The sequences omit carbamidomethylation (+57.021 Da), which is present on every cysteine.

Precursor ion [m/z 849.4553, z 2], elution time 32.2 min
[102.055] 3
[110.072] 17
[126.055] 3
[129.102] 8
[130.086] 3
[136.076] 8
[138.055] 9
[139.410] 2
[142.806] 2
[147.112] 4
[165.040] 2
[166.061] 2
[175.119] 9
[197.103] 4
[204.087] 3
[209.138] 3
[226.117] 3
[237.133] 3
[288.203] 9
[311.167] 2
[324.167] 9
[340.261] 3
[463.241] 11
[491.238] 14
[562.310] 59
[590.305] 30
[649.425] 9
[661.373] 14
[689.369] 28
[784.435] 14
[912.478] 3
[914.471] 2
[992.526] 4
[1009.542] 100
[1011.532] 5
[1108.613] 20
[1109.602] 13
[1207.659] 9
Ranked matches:
1. LH[Oxidation]SHVVPQPVNGEIR 0.35
2. LHSH[Oxidation]VVPQPVNGEIR 0.35
The fragments leave the site open.
Annotated peaks for the first candidate: 102.055 is E immonium, 110.072 is H immonium, 175.119 is y1, 209.138 is HV-CO internal, 226.117 is PQ internal, 237.133 is HV internal, 288.203 is y2, 324.167 is SHV internal, 463.241 is a4, 491.238 is b4, 562.310 is a5, 590.305 is b5, 661.373 is a6, 689.369 is b6, 784.435 is y7, 912.478 is y8, 914.471 is b8, 992.526 is y9-NH3, 1009.542 is y9, 1011.532 is b9, 1108.613 is y10, 1207.659 is y11

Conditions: Sample: Homo sapiens. Digestion of the proteins employed trypsin. The peptide ions were fragmented by HCD; the mass spectrometer was Q Exactive.